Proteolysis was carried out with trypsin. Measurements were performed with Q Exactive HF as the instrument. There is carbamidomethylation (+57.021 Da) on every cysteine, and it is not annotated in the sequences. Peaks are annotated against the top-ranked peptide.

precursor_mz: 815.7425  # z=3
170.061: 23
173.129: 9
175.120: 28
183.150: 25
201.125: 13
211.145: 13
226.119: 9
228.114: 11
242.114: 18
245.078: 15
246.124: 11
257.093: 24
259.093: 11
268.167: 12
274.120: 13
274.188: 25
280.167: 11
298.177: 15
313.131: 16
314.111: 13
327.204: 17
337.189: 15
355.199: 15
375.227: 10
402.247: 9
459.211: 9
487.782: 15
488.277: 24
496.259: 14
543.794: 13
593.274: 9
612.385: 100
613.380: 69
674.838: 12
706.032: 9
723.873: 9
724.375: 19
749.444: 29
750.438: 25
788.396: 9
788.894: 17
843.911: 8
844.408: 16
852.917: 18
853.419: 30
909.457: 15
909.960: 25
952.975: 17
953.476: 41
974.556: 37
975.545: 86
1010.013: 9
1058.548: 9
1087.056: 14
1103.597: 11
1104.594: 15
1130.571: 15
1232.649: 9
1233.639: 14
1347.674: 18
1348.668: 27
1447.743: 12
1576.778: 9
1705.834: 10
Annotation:
175.120,y1
242.114,int SGP
246.124,a2
268.167,int GPL
274.120,b2
274.188,y2
280.167,int PLS-H2O
298.177,int PLS
313.131,b3-H2O
355.199,int SGPL
375.227,y6²⁺
402.247,y3
459.211,int SLQ(+0.98)E
487.782,y8²⁺
543.794,y9-NH3²⁺
612.385,y5
723.873,y12²⁺
749.444,y6
788.396,y13²⁺
788.894,y13²⁺ iso1
843.911,y14-H2O²⁺
844.408,y14-NH3²⁺
852.917,y14²⁺
853.419,b8-NH3
909.457,y15²⁺
909.960,y15²⁺ iso1
952.975,y16²⁺
974.556,y8
1103.597,y9
1232.649,y10
1347.674,y11
1348.668,y11 iso1
Assignment: WSGPLSLQ(+0.98)EVDEQ(+0.98)PQHPLQVR
Est. probability: 75%
Close rivals: WSGPLSLQ(+0.98)EVDEQPQ(+0.98)HPLQVR 20%
Localization is not certain.
Neutral mass: 2444.206 Da